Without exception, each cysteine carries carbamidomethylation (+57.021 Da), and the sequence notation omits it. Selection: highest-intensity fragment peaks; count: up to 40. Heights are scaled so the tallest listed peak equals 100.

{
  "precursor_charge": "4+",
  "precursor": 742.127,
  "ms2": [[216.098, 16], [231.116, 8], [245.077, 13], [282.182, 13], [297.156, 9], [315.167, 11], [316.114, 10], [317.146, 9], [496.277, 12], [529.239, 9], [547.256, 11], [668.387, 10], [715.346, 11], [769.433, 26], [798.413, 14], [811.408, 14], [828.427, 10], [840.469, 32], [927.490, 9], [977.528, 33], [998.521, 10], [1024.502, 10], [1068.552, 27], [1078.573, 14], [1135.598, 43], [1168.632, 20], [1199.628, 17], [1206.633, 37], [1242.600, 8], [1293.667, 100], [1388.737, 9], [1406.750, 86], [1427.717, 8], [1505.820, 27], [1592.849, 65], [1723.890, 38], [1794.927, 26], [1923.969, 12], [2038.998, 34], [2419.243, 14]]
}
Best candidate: VMTNTPALVDEAMSVISAGTHATAAHLTR
Match confidence: 0.99
Competing matches: n/a
Measured neutral mass: 2964.479 Da
Marked peaks: int. TN = 216.098, b2 = 231.116, int. DE = 245.077, int. PAL = 282.182, int. ATAA = 315.167, int. DEA = 316.114, int. TNT = 317.146, int. PALVD = 496.277, b5-H2O = 529.239, b5 = 547.256, y6 = 668.387, b7 = 715.346, y7 = 769.433, b8-NH3 = 811.408, b8 = 828.427, y8 = 840.469, b9 = 927.490, y9 = 977.528, y10 = 1078.573, y11 = 1135.598, y12 = 1206.633, b12 = 1242.600, y13 = 1293.667, y14-H2O = 1388.737, y14 = 1406.750, y15 = 1505.820, y16 = 1592.849, y17 = 1723.890, y18 = 1794.927, y19 = 1923.969, y20 = 2038.998, y24 = 2419.243

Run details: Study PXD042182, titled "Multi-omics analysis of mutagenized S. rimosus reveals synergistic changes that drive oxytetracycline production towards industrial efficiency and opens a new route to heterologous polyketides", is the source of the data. Source species: Streptomyces rimosus subsp. rimosus. Multi-omics comparison of wild-type Streptomyces rimosus with a classical-mutagenesis oxytetracycline hyperproducer, and a derivative in which the oxytetracycline cluster was deleted, grown in mannitol minimal medium. Label-free proteomes were taken during the oxytetracycline production phase (24 h) in biological triplicates. The runs here are MaxQuant peak-list partitions that each contain spectra from all samples. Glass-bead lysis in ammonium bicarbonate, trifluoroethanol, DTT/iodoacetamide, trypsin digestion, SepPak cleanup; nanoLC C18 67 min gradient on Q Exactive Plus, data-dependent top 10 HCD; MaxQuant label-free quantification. The sample: material: cells. The protein sample was treated with trypsin for digestion. Processing: isotope clusters collapsed and converted to charge 1; other peaks left as measured.